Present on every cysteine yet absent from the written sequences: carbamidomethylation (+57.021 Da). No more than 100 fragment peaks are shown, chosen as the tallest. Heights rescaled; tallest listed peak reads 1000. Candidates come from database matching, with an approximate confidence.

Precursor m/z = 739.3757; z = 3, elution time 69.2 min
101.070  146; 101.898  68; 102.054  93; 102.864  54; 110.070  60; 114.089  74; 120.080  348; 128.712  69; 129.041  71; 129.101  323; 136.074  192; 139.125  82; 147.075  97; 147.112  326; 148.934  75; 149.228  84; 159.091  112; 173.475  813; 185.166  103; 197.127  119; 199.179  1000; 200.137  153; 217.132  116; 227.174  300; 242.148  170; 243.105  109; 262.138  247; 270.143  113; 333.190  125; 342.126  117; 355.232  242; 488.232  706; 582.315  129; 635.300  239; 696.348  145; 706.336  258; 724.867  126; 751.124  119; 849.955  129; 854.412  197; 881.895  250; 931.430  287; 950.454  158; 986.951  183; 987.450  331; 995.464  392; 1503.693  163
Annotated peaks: 147.112: y1 +K, 262.138: y2 +D, 488.232: y4 +PE, 635.300: y5 +F, 706.336: y6 +A, 950.454: y8 +PF, 881.895: y16++, 931.430: y17++ +V, 995.464: y18++ +Q, 227.174: b2 +II, 355.232: b3 +Q, 129.101: y1-H2O, 986.951: y18-NH3++, 199.179: a2, 242.148: int. IQ, 342.126: int. PED, 101.070: imm(Q), 102.054: imm(E), 120.080: imm(F), 987.450: y18-NH3++ 13C
Matches:
1. IIQVSERPGDGNPFAFPEDK (confidence 0.90)
Modifications: none; Elemental formula: C99H150N26O32; Precursor mass error: +6.5 ppm; Explained intensity: 62%; Backbone bonds with an ion: 9 of 19; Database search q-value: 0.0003; Taxon: Labeo rohita; Neutral mass: 2215.105 Da; Residues the ladder does not order: S5-N12, P13-F14, P17-E18

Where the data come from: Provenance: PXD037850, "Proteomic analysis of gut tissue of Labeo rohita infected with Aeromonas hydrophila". Organism: Labeo rohita. Sample conditions: material: intestine tissue; treatment: vehicle (PBS injection); time: 48 hours post infection. Proteins were subjected to digestion with trypsin. Mass spectrometer Orbitrap Fusion, fragmentation HCD.